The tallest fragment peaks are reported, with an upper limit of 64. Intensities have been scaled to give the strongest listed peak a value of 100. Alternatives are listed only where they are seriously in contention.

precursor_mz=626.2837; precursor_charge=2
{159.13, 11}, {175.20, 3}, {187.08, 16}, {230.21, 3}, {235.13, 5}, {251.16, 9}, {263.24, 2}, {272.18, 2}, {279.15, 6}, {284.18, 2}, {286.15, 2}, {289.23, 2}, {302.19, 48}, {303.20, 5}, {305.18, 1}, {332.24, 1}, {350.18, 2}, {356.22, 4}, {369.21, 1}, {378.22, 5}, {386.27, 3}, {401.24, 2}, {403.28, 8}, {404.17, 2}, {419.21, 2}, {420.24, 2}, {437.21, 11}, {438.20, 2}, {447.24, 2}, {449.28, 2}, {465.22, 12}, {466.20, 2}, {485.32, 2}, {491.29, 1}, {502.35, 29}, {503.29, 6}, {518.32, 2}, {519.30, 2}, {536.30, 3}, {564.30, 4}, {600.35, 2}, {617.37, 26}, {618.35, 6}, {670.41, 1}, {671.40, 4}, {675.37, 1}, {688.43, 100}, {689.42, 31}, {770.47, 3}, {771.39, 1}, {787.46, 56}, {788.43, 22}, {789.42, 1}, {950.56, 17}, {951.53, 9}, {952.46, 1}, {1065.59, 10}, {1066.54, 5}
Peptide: DADYVADVNNR
Confidence: 99%
Modified residues: none; Chemical formula: C51H78N16O21; Precursor error: +0.1 ppm; Intensity explained: 81%; Cleavages seen: 8 of 10; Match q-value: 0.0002; Measured neutral mass: 1250.553 Da; Residues whose order the peaks leave open: D1-A2, A6-D7
Explained peaks:
y1: 175.20
y2: 289.23
y3: 403.28
y4: 502.35
y6: 688.43
y7: 787.46
y8: 950.56
y9: 1065.59
b2: 187.08
b3: 302.19
b4: 465.22
b5: 564.30
y3-NH3: 386.27
y6-H2O: 670.41
y6-NH3: 671.40
y7-NH3: 770.47
b3-H2O: 284.18
b4-H2O: 447.24
a2: 159.13
a4: 437.21
a5: 536.30
y3 M+1: 404.17
b4 M+1: 466.20
y4 M+1: 503.29
y6 M+1: 689.42
y7-NH3 M+1: 771.39
y7 M+1: 788.43
y8 M+1: 951.53
y9 M+1: 1066.54

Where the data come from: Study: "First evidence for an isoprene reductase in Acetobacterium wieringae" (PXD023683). Conditions of this sample: organism: enrichment culture (Acetobacterium wieringae and Comamonas sp.); material: cells; medium: H2/bicarbonate minimal medium; treatment: no isoprene; time: 10 days. The proteins were cleaved with trypsin. Precursors were fragmented using HCD; instrument: Orbitrap Fusion Lumos. Fragment tolerance: 0.5 m/z.